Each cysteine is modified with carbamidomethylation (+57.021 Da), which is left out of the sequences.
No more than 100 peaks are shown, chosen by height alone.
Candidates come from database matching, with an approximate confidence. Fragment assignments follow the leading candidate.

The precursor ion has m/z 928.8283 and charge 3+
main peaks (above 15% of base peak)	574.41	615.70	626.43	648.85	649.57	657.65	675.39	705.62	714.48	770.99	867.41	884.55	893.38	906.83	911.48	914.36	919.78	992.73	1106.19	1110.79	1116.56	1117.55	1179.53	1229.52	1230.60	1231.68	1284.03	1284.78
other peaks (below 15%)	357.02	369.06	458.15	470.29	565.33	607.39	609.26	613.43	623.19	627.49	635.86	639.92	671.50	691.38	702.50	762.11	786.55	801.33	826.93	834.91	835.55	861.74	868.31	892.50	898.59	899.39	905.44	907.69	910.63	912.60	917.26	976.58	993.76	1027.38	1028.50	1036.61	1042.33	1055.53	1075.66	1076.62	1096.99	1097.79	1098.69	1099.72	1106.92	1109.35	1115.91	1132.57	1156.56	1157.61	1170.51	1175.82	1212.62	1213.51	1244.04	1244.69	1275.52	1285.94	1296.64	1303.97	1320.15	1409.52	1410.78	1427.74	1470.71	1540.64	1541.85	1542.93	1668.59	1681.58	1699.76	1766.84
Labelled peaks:
ion	m/z
y6	574.41
y7 +T	675.39
y9 +MV	905.44
y11 +PN	1116.56
y12 +K	1244.69
y14 +LL	1470.71
y19^2	992.73
y20^2 +V	1042.33
y21^2 +H	1110.79
y22^2 +H	1179.53
y23^2 +E	1244.04
b5	565.33
b6 +H	702.50
b7 +V	801.33
b8 +L	914.36
b10 +LE	1156.56
b11^2 +G	607.39
b13 +TL	1427.74
b13^2	714.48
b14^2 +L	770.99
b15^2 +K	834.91
b19^2	1055.53
b20^2 +T	1106.19
b24^2	1284.03
b12-H2O	1296.64
b13-NH3	1410.78
b13-H2O^2	705.62
b14-H2O^2	762.11
y15^2 or y22^3	786.55
y11 iso1	1117.55
b10 iso1	1157.61
Potential peptides:
1. ALNEHHVLLEGTLLKPNMVTPGSDAK (confidence 0.99)
Mods: none; Error: -0.3 ppm; Explained intensity: 39%; Measured neutral mass: 2783.463 Da; Stretches of unproven order: A1-N3, L9-E10, P16-N17, M18-V19, P21-D24, A25-K26

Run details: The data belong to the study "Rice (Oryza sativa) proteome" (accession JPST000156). This sample is of Oryza sativa origin. Sample conditions: material: undifferentiated cultured cells; extract: tryptic digest. Digest: trypsin. Spectrometer: LTQ Orbitrap. MS2 resolution: low (0.5 m/z tolerance).